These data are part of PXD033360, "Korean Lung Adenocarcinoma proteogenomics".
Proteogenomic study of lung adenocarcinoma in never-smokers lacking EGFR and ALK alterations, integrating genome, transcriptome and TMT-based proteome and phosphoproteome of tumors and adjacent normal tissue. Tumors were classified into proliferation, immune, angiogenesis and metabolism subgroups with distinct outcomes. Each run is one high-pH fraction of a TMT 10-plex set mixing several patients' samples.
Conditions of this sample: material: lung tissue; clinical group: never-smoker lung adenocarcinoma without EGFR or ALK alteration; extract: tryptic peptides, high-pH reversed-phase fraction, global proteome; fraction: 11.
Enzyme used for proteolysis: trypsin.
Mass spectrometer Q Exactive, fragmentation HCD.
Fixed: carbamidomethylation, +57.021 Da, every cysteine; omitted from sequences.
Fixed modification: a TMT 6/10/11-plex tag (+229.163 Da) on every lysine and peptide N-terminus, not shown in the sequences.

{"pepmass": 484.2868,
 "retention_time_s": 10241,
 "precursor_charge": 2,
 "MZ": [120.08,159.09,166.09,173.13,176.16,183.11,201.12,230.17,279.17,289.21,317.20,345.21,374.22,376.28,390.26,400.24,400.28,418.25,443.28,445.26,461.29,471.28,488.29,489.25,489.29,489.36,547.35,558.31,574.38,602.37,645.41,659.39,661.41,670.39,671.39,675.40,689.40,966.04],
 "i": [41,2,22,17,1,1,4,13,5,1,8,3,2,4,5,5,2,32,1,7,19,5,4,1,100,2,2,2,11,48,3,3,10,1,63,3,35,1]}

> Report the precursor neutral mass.
966.559 Da [(m/z − 1.00728) × 2].

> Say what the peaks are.
166.09 → y1 +F
279.17 → y2 +L
317.20 → b1 +S
418.25 → b2 +T
489.29 → b3 +A
602.37 → b4 +I
689.40 → b5 +S
400.24 → b2-H2O
471.28 → b3-H2O
671.39 → b5-H2O
289.21 → a1
390.26 → a2
461.29 → a3
574.38 → a4
661.41 → a5
173.13 → internal-IS-CO
183.11 → internal-IS-H2O
201.12 → internal-IS
120.08 → F immonium
230.17 → whole tag

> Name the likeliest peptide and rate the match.
STAISLF (prob. 99%)